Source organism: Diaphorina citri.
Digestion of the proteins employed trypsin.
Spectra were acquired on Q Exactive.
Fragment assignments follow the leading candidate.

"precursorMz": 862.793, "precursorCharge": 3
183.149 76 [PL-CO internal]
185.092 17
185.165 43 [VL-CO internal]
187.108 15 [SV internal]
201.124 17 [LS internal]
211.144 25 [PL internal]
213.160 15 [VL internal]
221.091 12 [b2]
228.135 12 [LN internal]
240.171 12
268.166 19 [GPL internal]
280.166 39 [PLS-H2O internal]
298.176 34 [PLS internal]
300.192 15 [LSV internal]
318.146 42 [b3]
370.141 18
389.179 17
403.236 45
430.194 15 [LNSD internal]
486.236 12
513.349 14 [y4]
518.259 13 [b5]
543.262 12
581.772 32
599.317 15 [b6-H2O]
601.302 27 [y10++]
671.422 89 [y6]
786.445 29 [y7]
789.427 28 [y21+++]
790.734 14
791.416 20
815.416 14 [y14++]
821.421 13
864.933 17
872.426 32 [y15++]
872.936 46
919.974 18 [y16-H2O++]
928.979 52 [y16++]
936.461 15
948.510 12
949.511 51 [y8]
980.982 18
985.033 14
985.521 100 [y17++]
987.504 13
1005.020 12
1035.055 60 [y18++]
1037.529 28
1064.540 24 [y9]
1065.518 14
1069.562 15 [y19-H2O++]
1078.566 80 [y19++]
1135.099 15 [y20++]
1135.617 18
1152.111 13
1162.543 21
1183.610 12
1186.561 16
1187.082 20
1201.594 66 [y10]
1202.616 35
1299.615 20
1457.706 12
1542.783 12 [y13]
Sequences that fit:
* YGPLSVLLNSDLIHDYN(deam)GTPIRK [very strong]
Monoisotopic mass: 2585.3490 Da
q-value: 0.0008
Observed mass: 2585.357 Da